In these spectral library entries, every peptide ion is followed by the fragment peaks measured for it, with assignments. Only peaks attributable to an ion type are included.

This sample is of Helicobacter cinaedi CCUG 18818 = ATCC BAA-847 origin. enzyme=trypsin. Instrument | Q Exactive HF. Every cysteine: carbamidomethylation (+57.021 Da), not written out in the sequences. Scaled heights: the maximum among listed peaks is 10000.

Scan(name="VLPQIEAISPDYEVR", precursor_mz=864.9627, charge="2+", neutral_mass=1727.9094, mz=[101.071, 136.076, 175.119, 185.165, 198.124, 201.087, 213.160, 214.155, 226.118, 242.150, 257.160, 274.187, 314.173, 339.202, 371.191, 403.229, 438.272, 442.230, 452.286, 468.246, 505.195, 523.358, 539.282, 549.267, 551.354, 566.293, 652.365, 664.293, 681.319, 701.353, 750.372, 751.436, 758.887, 761.344, 778.372, 848.381, 978.488, 1049.526, 1160.557, 1178.568, 1291.653, 1401.695, 1402.680, 1419.709, 1516.763], y=[265, 191, 801, 852, 1351, 129, 400, 257, 10000, 290, 135, 1484, 309, 3418, 195, 212, 403, 239, 168, 2124, 195, 114, 2025, 113, 202, 2776, 790, 199, 229, 360, 502, 334, 879, 247, 3267, 346, 3875, 4797, 698, 6655, 5415, 138, 496, 580, 1013], annotation=["immonium Q", "immonium Y", "y(1)", "a(2)", "internal PQ-CO", "internal EA", "b(2)", "internal QI-CO", "internal PQ", "internal QI", "y(2)-NH3", "y(2)", "internal IEA", "internal LPQ", "internal QIE", "y(3)", "b(4)", "internal QIEA", "internal LPQI", "internal PQIE", "internal PDYE", "a(5)", "internal PQIEA", "y(4)-NH3", "b(5)", "y(4)", "internal PQIEAI", "y(5)-NH3", "y(5)", "y(12)-H2O++", "y(13)-NH3++", "b(7)", "y(13)++", "y(6)-NH3", "y(6)", "y(7)-NH3", "y(8)", "y(9)", "y(10)-H2O", "y(10)", "y(11)", "y(12)-H2O", "y(12)-NH3", "y(12)", "y(13)"])
Confidence: 99%